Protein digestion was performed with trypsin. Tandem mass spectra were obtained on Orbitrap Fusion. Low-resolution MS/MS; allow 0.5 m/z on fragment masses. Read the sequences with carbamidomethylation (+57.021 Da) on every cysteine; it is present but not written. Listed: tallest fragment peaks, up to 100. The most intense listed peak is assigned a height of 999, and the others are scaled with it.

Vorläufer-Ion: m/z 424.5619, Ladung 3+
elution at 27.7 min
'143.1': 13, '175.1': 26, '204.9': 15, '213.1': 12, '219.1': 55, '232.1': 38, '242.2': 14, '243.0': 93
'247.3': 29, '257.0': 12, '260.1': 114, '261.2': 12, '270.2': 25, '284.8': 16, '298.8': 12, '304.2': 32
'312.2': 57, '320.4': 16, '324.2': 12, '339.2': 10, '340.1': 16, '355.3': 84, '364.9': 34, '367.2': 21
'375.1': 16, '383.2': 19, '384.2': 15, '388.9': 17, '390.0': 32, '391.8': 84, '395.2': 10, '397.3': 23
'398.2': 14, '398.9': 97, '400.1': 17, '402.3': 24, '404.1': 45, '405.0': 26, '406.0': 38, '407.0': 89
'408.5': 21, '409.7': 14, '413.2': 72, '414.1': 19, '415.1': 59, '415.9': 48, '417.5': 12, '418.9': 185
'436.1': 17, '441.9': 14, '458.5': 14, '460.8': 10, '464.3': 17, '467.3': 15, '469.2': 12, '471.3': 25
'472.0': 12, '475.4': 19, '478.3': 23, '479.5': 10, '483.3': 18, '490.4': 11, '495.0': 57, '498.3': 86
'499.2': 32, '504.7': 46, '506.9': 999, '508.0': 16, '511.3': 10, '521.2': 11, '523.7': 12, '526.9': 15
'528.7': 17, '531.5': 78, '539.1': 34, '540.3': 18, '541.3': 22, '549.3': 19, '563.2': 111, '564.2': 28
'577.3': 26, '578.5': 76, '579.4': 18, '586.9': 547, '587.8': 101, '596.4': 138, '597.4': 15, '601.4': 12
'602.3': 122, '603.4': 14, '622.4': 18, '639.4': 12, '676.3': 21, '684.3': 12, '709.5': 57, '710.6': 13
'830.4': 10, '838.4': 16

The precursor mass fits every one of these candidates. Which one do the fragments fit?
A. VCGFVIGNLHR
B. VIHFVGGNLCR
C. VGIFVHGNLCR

VCGFVIGNLHR, labeled A. b and y ions matched to peaks: 18 for A, 11 for B and 9 for C.

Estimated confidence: secure
Ion assignments: 175.1 y1+, 232.1 a2+, 260.1 b2+, 312.2 y2+, 355.3 y6++, 367.2 b7++, 391.8 y10+++, 418.9 prec-H2O+++, 478.3 y8++, 506.9 y9++, 563.2 b5+, 564.2 b5+ isotope, 586.9 y10++, 596.4 y5+, 597.4 y5+ isotope, 676.3 b6+, 709.5 y6+, 710.6 y6+ isotope